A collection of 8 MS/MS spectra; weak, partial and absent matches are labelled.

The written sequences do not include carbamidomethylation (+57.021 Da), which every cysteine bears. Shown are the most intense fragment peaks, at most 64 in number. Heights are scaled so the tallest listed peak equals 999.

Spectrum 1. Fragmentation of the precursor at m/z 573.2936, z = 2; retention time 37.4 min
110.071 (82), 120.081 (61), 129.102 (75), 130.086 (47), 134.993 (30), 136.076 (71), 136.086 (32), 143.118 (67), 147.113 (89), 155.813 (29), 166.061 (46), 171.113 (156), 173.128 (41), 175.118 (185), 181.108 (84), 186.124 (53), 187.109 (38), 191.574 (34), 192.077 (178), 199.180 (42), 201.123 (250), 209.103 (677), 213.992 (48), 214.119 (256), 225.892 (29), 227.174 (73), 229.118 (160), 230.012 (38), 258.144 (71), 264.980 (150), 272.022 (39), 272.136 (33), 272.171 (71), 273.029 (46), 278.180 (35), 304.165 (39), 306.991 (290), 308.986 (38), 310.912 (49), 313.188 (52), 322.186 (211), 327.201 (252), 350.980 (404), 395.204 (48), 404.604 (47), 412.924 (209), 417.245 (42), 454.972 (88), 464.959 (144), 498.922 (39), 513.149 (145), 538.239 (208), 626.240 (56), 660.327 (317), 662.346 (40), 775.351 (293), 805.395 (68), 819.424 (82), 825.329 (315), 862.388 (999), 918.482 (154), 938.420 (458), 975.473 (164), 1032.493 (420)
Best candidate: LGLSDNEIQ[Deamidated]R (high)
Formula: C47H80N14O19
Bonds covered: 7 of 9
Explained peaks: 175.12 [y1]; 417.25 [y3]; 660.33 [y5]; 775.35 [y6]; 862.39 [y7]; 975.47 [y8]; 1032.49 [y9]; 171.11 [b2]; 143.12 [a2]; 258.14 [internal-GLS]

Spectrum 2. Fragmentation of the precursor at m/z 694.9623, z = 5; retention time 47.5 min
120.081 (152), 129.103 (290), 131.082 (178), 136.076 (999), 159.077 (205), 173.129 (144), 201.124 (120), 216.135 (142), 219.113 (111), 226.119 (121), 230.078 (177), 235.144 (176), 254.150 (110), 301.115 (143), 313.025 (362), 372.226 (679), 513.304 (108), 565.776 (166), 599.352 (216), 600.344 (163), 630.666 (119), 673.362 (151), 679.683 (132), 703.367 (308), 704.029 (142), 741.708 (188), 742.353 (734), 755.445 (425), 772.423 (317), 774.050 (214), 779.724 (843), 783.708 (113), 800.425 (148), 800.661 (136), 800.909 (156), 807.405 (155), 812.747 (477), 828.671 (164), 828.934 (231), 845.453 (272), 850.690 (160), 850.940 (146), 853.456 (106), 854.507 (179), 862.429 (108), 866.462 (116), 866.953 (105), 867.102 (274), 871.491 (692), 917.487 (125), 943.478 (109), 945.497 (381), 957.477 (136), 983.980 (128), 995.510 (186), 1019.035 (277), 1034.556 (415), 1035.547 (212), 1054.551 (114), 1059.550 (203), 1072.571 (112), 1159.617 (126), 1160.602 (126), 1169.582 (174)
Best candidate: ASLSKLGDVYVNDAFGTAHRAHSSMVGVNLPQK selected as M+1 (fairly high)
Formula: C151H241N45O47S
Bonds covered: 16 of 32
Explained peaks: 372.23 [y3]; 599.35 [y5]; 755.45 [y7]; 854.51 [y8]; 1159.62 [y11]; 866.46 [y16²⁺]; 945.50 [y18²⁺]; 630.67 [y18³⁺]; 1019.04 [y19²⁺]; 679.68 [y19³⁺]; 1054.55 [y20²⁺]; 703.37 [y20³⁺]; 741.71 [y21³⁺]; 779.72 [y22³⁺]; 812.75 [y23³⁺]; 867.10 [y24³⁺]; 957.48 [y27³⁺]; 159.08 [b2]; 772.42 [b8]; 871.49 [b9]; 1034.56 [b10]; 129.10 [y1-H2O]; 254.15 [b3-H2O]; 235.14 [b5-H2O²⁺]; 131.08 [a2]; 173.13 [internal-SL-CO]; 201.12 [internal-SL]; 216.14 [internal-SK]; 219.11 [internal-AF]; 226.12 [internal-PQ]; 230.08 [internal-ND]; 301.12 [internal-NDA]; 120.08 [immonium F]; 136.08 [immonium Y]

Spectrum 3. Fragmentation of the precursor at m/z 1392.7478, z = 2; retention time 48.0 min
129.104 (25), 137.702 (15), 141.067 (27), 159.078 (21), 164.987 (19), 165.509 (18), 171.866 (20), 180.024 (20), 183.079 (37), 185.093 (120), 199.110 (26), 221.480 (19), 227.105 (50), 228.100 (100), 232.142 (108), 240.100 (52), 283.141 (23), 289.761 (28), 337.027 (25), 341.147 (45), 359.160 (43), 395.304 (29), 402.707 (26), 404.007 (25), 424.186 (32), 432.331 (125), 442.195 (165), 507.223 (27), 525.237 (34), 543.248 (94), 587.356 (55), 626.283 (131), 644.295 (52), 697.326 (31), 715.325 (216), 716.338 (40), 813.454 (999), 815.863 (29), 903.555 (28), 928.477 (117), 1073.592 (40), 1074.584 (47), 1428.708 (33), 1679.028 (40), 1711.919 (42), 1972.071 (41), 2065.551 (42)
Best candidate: [Acetyl]-ASGTTTTAVKIGIIGGTGLDDPEILEGR (fairly high)
Formula: C119H202N32O44
Bonds covered: 7 of 27
Explained peaks: 232.14 [y2]; 587.36 [y5]; 813.45 [y7]; 928.48 [y8]; 1428.71 [y14]; 359.16 [b4]; 1073.59 [b11]; 183.08 [b2-H2O]; 240.10 [b3-H2O]; 341.15 [b4-H2O]; 442.20 [b5-H2O]; 543.25 [b6-H2O]; 644.30 [b7-H2O]; 715.33 [b8-H2O]; 141.07 [internal-GT-H2O]; 159.08 [internal-GT]; 199.11 [internal-PE-CO]; 227.11 [internal-PE]

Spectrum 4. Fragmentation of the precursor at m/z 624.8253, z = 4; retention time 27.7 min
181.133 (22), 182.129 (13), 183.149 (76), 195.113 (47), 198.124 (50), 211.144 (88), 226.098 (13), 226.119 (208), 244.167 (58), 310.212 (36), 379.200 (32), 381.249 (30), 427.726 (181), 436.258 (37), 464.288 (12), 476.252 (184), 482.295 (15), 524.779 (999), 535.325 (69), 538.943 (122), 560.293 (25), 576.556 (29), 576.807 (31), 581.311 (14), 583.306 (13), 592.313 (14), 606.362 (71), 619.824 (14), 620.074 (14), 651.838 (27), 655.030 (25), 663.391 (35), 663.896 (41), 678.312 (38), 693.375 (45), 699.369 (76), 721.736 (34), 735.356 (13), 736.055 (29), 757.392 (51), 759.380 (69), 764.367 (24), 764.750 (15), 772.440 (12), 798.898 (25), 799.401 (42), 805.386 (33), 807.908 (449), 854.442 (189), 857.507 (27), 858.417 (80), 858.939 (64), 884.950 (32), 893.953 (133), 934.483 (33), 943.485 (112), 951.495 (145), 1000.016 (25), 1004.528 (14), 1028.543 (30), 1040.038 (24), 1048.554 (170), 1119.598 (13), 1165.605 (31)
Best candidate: SSPQPLVATPSQHHQQQQQQIK selected as M+1 (medium); alternatively SSPQ[Deamidated]PLVATPSQHHQQQQQQIK (very low)
Explained peaks (top candidate): 772.44 [y6]; 1028.54 [y8]; 1165.61 [y9]; 583.31 [y9²⁺]; 651.84 [y10²⁺]; 759.38 [y12²⁺]; 807.91 [y13²⁺]; 538.94 [y13³⁺]; 893.95 [y15²⁺]; 943.49 [y16²⁺]; 1000.02 [y17²⁺]; 1048.55 [y18²⁺]; 699.37 [y18³⁺]; 798.90 [y13-H2O²⁺]; 799.40 [y13-NH3²⁺]; 884.95 [y15-H2O²⁺]; 934.48 [y16-H2O²⁺]; 1040.04 [y18-NH3²⁺]; 592.31 [b6-H2O]; 620.07 [prec-H2O⁴⁺]; 310.21 [internal-PLV]; 381.25 [internal-PLVA]; 436.26 [internal-PQPL]; 482.30 [internal-PLVAT]; 535.33 [internal-PQPLV]; 606.36 [internal-PQPLVA]

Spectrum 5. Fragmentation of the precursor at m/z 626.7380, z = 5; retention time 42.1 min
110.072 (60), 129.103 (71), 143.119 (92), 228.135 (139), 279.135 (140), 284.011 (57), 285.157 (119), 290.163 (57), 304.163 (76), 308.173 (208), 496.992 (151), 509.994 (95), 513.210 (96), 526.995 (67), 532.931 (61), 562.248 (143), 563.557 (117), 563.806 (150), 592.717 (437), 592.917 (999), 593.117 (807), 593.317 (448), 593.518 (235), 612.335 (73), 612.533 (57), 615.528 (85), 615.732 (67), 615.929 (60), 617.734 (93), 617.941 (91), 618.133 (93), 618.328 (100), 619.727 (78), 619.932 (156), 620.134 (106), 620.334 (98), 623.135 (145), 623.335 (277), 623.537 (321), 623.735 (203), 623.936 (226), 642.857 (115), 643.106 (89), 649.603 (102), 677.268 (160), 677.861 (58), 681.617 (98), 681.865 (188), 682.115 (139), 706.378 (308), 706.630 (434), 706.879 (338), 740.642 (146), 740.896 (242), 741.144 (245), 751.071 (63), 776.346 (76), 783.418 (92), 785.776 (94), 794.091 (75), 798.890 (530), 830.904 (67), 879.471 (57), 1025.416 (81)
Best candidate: GIHVETLETEKKERYIVISKVDEEER (fairly high)
Formula: C136H225N37O47
Bonds covered: 8 of 25
Explained peaks: 304.16 [y2]; 562.25 [y4]; 677.27 [y5]; 776.35 [y6]; 751.07 [y18³⁺]; 794.09 [y19³⁺]; 592.72 [y24⁵⁺]; 308.17 [b3]; 879.47 [b8]; 593.32 [y10-H2O²⁺]; 290.16 [b3-H2O]; 143.12 [a2]; 623.14 [prec-H2O⁵⁺]; 623.34 [prec-NH3⁵⁺]; 110.07 [immonium H]; 592.92 [y24⁵⁺ 13C]; 593.12 [y24⁵⁺ 13C2]; 623.54 [prec-NH3⁵⁺ 13C]; 623.74 [prec-NH3⁵⁺ 13C2]; 623.94 [prec-NH3⁵⁺ 13C3]

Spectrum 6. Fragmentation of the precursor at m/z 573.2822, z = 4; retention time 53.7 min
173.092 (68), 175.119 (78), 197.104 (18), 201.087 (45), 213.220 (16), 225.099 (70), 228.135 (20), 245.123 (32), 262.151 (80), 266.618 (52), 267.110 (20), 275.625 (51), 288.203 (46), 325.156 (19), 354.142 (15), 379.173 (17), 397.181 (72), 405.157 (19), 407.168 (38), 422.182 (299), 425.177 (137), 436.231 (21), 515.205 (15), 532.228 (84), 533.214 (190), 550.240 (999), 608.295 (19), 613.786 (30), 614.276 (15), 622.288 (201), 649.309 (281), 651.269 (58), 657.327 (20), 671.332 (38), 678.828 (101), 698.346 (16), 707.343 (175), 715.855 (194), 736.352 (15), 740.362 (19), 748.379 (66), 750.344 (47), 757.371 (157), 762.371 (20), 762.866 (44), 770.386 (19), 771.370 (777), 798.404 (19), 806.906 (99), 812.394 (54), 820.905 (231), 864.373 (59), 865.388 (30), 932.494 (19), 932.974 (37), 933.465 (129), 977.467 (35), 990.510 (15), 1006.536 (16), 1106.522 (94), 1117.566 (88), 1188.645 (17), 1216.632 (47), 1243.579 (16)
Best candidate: AESHPEVNIEHLGQVVQCSR selected as M+1 (fairly high)
Formula: C95H153N31O33S
Bonds covered: 16 of 19
Explained peaks: 175.12 [y1]; 262.15 [y2]; 422.18 [y3]; 550.24 [y4]; 275.63 [y4²⁺]; 649.31 [y5]; 325.16 [y5²⁺]; 748.38 [y6]; 933.47 [y8]; 770.39 [y13²⁺]; 932.97 [y16²⁺]; 201.09 [b2]; 425.18 [b4]; 651.27 [b6]; 750.34 [b7]; 864.37 [b8]; 977.47 [b9]; 1106.52 [b10]; 1243.58 [b11]; 622.29 [b11²⁺]; 678.83 [b12²⁺]; 707.34 [b13²⁺]; 771.37 [b14²⁺]; 820.91 [b15²⁺]; 245.12 [y2-NH3]; 405.16 [y3-NH3]; 532.23 [y4-H2O]; 533.21 [y4-NH3]; 266.62 [y4-H2O²⁺]; 267.11 [y4-NH3²⁺]; 407.17 [b4-H2O]; 698.35 [b13-H2O²⁺]; 762.37 [b14-H2O²⁺]; 762.87 [b14-NH3²⁺]; 812.39 [b15-NH3²⁺]; 173.09 [a2]; 397.18 [a4]; 197.10 [internal-SH-CO]; 225.10 [internal-SH]; 228.14 [internal-NI]; 354.14 [internal-ESH]; 436.23 [internal-HLGQ]

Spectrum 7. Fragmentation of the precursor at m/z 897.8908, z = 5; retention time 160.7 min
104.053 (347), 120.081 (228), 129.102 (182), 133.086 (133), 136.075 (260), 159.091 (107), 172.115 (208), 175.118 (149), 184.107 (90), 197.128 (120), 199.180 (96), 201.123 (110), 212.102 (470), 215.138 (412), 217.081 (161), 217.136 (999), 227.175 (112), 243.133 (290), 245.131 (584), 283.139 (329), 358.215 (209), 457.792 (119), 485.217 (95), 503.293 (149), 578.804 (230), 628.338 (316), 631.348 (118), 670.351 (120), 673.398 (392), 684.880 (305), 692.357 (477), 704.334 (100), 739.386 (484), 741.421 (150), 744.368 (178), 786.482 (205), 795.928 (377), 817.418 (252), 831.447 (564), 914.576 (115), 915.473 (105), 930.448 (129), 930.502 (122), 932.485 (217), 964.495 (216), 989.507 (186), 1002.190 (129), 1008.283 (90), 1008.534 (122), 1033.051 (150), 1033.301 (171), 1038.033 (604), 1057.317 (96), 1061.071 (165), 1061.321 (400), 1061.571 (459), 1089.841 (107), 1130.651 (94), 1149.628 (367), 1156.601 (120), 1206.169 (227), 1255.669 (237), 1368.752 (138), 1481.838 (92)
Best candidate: MLLVDELRDAVLLLFANKQDLPNAMAISEMTDKLGLQSLR (high)
Formula: C197H334N52O60S3
Bonds covered: 22 of 39
Explained peaks: 175.12 [y1]; 503.29 [y4]; 673.40 [y6]; 786.48 [y7]; 914.58 [y8]; 457.79 [y8²⁺]; 1130.65 [y10]; 631.35 [y11²⁺]; 739.39 [y13²⁺]; 795.93 [y14²⁺]; 831.45 [y15²⁺]; 932.49 [y17²⁺]; 989.51 [y18²⁺]; 1038.03 [y19²⁺]; 692.36 [y19³⁺]; 915.47 [y25³⁺]; 964.50 [y26³⁺]; 1002.19 [y27³⁺]; 245.13 [b2]; 358.22 [b3]; 1156.60 [b10]; 578.80 [b10²⁺]; 1255.67 [b11]; 628.34 [b11²⁺]; 1368.75 [b12]; 684.88 [b12²⁺]; 1481.84 [b13]; 741.42 [b13²⁺]; 1149.63 [b20²⁺]; 1206.17 [b21²⁺]; 217.14 [a2]; 184.11 [internal-PN-CO]; 199.18 [internal-LL-CO]; 201.12 [internal-IS]; 212.10 [internal-PN]; 215.14 [internal-EL-CO]; 217.08 [internal-SE]; 227.18 [internal-LL]; 243.13 [internal-EL]; 283.14 [internal-PNA]; 485.22 [internal-PNAMA]; 104.05 [immonium M]; 120.08 [immonium F]

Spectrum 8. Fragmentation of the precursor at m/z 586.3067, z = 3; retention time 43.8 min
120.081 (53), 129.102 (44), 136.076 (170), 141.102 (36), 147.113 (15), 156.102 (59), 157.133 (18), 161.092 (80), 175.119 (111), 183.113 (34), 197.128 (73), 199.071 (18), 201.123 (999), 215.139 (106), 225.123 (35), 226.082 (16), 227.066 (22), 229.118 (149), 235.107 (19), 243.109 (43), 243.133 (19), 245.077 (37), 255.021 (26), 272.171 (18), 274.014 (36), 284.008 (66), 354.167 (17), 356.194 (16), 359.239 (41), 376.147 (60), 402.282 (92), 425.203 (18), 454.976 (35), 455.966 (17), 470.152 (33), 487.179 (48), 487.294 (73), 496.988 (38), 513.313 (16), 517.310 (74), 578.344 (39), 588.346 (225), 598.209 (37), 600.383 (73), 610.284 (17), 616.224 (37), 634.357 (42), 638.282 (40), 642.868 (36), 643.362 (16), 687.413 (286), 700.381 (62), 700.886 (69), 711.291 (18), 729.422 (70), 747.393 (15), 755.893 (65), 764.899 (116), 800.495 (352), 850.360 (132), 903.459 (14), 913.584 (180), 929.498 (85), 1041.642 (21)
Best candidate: DIQ[Deamidated]DENQLLVADVKR (high)
Formula: C74H125N21O28
Bonds covered: 12 of 14
Explained peaks: 175.12 [y1]; 402.28 [y3]; 517.31 [y4]; 588.35 [y5]; 687.41 [y6]; 800.50 [y7]; 913.58 [y8]; 1041.64 [y9]; 578.34 [y10²⁺]; 642.87 [y11²⁺]; 700.38 [y12²⁺]; 764.90 [y13²⁺]; 229.12 [b2]; 634.36 [y11-NH3²⁺]; 755.89 [y13-H2O²⁺]; 201.12 [a2]; 215.14 [internal-IQ[Deamidated]-CO]; 243.11 [internal-NQ]; 243.13 [internal-IQ[Deamidated]]; 245.08 [internal-Q[Deamidated]D]; 356.19 [internal-NQL]; 487.18 [internal-DENQ]; 700.89 [y12²⁺ 13C]

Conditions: The analysed material came from Homo sapiens. The proteins had been digested by trypsin. The experiment used HCD for fragmentation.